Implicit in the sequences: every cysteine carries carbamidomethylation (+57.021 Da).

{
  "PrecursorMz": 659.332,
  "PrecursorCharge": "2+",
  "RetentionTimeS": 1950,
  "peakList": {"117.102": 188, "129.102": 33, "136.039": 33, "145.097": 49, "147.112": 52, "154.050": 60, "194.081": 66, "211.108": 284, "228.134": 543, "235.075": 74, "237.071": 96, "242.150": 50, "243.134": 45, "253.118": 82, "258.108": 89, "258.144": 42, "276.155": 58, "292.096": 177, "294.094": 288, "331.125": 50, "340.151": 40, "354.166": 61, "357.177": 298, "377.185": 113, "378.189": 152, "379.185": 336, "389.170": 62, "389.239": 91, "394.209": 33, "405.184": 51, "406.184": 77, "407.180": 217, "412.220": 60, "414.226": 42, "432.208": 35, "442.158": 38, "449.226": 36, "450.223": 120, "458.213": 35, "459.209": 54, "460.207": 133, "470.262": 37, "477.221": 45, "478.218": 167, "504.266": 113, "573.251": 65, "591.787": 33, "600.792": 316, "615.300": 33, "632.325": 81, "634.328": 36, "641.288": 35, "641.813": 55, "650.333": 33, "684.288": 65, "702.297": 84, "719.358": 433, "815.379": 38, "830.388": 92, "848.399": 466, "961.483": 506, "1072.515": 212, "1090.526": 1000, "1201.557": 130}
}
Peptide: VQELESQDLEK (0.99)
Molecular formula: C55H92N14O23
Calculated mass: 1316.6460 Da
Matched intensity: 60%
Cleavages seen: 9 of 10
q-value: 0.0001
Assignments:
mz,ion
129.102,y1-H2O
147.112,y1
211.108,b2-NH3
228.134,b2
243.134,internal-EL
258.108,internal-QE
258.144,y2-H2O
276.155,y2
331.125,internal-SQD
340.151,b3-NH3
357.177,b3
389.239,y3
459.209,internal-ELES
470.262,b4
504.266,y4
600.792,y10-H2O++
615.300,y5-NH3
632.325,y5
719.358,y6
830.388,y7-H2O
848.399,y7
961.483,y8
1072.515,y9-H2O
1090.526,y9
1201.557,y10-NH3

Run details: Sample from Lathyrus oleraceus. Recorded for this sample: material: chloroplast membrane fraction; extract: sucrose gradient membrane fraction, in-gel tryptic digest. The enzyme used for digestion was trypsin. The experiment used Orbitrap Eclipse as its mass spectrometer.